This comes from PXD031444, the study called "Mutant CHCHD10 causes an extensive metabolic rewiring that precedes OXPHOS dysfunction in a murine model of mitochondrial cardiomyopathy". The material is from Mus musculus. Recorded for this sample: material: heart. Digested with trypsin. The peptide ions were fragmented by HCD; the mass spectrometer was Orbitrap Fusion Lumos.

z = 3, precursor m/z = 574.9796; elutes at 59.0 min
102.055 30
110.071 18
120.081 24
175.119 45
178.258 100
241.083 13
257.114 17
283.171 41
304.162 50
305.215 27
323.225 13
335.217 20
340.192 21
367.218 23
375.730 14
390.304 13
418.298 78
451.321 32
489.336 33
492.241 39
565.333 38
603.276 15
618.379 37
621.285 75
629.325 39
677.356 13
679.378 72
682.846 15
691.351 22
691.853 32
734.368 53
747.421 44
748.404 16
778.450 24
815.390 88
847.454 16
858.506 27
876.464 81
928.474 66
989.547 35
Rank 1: (tmtpro)-LAEQ(deam)ELIETSER
Match probability: 90%
Modified residues: a TMTpro tag on the N-terminus and deamidation on Q4; Elemental formula: C67[13C]7H124N16[15N]2O28; Monoisotopic mass: 1721.9008 Da; Mass error: +9.4 ppm; Share of listed intensity explained: 46%; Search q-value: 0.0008; Precursor neutral mass: 1721.917 Da; Residues the ladder does not order: T9-S10
Explained peaks:
* 876.464 = b5+
* 418.298 = b1+
* 621.285 = y5+
* 734.368 = y6+
* 304.162 = y2+
* 175.119 = y1+
* 747.421 = b4+
* 492.241 = y4+
* 618.379 = b3+
* 989.547 = b6+
* 489.336 = b2+
* 102.055 = imm E
* 305.215 = cleaved tag
* 847.454 = y7+
* 603.276 = y5-H2O+
* 390.304 = a1+